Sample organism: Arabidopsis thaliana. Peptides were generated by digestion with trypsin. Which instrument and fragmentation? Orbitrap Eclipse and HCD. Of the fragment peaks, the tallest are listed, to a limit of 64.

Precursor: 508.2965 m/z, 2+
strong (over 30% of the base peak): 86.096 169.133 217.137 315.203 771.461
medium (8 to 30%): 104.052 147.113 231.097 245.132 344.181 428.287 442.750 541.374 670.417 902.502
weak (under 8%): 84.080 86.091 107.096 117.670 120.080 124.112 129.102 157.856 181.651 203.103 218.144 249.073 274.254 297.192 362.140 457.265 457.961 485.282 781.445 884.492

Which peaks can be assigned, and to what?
{"84.080": "immonium K-NH3", "86.096": "immonium L/I", "104.052": "immonium M", "129.102": "y1-H2O", "147.113": "y1", "203.103": "int(TE-CO)", "217.137": "a2", "231.097": "int(TE)", "245.132": "b2", "297.192": "y3-H2O", "315.203": "y3", "344.181": "int(TEI)", "362.140": "int(MTE)", "428.287": "y4", "442.750": "y8-H2O++", "457.265": "int(TEIL)", "541.374": "y5", "670.417": "y6", "771.461": "y7", "884.492": "y8-H2O", "902.502": "y8"}

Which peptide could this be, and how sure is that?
{"IMTEILPAK": "99%"}

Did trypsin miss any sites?
No.

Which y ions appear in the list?
y1, y3, y4, y5, y6, y7 and y8.